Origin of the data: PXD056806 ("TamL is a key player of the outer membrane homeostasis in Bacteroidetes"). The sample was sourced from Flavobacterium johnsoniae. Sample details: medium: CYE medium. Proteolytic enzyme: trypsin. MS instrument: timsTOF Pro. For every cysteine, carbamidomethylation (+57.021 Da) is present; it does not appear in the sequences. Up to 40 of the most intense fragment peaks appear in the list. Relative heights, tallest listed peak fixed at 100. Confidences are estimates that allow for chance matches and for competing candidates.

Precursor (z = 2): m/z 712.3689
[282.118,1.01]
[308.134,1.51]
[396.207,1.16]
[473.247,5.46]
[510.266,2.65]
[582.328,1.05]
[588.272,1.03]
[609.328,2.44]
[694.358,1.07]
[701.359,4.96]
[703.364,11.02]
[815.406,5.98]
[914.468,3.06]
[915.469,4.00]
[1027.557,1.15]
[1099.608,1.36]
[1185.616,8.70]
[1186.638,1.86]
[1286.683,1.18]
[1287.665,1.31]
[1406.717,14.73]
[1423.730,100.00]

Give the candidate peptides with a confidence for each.
HTSALVNIN[+0.9840]GSPGR
How sure: firm, 99%

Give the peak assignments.
  308.134 b3-H2O
  473.247 y5
  510.266 b5
  588.272 y6
  609.328 b6
  701.359 y7
  703.364 prec-H2O^2+
  815.406 y8
  914.468 y9
  1027.557 y10
  1185.616 y12
  1286.683 y13
  1423.730 prec